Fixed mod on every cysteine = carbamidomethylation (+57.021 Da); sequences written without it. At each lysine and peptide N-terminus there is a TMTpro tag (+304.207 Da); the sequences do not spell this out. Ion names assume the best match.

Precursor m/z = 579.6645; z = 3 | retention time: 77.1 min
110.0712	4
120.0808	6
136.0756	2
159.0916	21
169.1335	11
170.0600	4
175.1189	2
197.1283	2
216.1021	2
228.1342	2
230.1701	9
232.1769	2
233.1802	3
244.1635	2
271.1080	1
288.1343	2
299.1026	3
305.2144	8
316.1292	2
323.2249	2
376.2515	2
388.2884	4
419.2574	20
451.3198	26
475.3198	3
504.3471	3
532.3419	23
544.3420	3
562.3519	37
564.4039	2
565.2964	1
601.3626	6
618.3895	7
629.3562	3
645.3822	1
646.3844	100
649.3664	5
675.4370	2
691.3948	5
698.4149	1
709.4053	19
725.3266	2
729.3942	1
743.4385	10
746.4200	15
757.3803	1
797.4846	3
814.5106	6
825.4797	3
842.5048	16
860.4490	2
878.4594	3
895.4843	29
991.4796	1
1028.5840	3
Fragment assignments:
y1 451.3198
y3 709.4053
y4 895.4843
b1 419.2574
b2 532.3419
b3 646.3844
b4 743.4385
b5 842.5048
b6 1028.5840
y2-H2O 562.3519
y3-H2O 691.3948
y4-NH3 878.4594
b3-NH3 629.3562
b5-NH3 825.4797
a2 504.3471
a3 618.3895
a5 814.5106
internal-PV-CO 169.1335
internal-PV 197.1283
internal-LN 228.1342
internal-WE-CO 288.1343
internal-WE 316.1292
Imm-W 159.0916
tag ion 305.2144
Interpretation: NLNPVWEEK
Reliability: secure
Mods: only the fixed ones | Monoisotopic mass: 1735.9754 Da | Mass error: -2.2 ppm | Measured neutral mass: 1735.972 Da | Residues the ladder does not order: none

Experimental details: Sample organism: Rattus norvegicus. Sample details: material: hippocampus; time: young adult (8 weeks old at start); tmt mix: ethanol gavage and water gavage rats; fraction: 4. Digested with trypsin. Instrument | Q Exactive HF.